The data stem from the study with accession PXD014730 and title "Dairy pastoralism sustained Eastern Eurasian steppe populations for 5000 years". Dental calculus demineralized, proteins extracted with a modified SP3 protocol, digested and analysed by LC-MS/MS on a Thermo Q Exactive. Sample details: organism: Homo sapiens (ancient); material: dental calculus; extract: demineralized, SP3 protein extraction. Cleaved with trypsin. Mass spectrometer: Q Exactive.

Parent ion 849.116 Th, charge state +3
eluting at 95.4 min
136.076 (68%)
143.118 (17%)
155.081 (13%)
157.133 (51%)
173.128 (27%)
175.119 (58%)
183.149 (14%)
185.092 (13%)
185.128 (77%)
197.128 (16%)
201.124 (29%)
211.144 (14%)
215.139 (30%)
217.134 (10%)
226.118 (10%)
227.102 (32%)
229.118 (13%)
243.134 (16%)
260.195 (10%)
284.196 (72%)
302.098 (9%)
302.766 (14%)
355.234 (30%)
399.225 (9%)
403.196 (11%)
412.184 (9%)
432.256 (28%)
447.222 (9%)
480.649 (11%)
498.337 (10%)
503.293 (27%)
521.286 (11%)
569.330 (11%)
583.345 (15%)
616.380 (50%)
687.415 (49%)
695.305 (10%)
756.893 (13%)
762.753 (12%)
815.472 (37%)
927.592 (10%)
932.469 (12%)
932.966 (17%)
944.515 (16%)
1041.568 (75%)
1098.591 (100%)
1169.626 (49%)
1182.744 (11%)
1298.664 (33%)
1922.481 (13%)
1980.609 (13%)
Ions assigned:
- Imm-Y, 136.076
- int. GP, 155.081
- a2, 157.133
- y1, 175.119
- int. LP-CO, 183.149
- b2, 185.128
- int. DL-CO, 201.124
- int. LP, 211.144
- int. LE-CO, 215.139
- int. AGP, 226.118
- int. DL, 229.118
- int. LE, 243.134
- b3, 284.196
- int. VADL, 399.225
- int. PFGT, 403.196
- y4, 432.256
- y10^2+, 521.286
- b6, 569.330
- int. PFGTYE, 695.305
- y18^2+, 932.469
- y18^2+ 13C, 932.966
- y9, 944.515
- y10, 1041.568
- y11, 1098.591
- y12, 1169.626
- y13, 1298.664
Proposed sequence: ALVVADLPFGTYEAGPAQALESAVR
Probability: 0.90
Modified residues: none
Molecular formula: C115H181N29O36
Theoretical neutral mass: 2544.3224 Da
Intensity explained: 64%
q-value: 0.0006
Observed mass: 2544.326 Da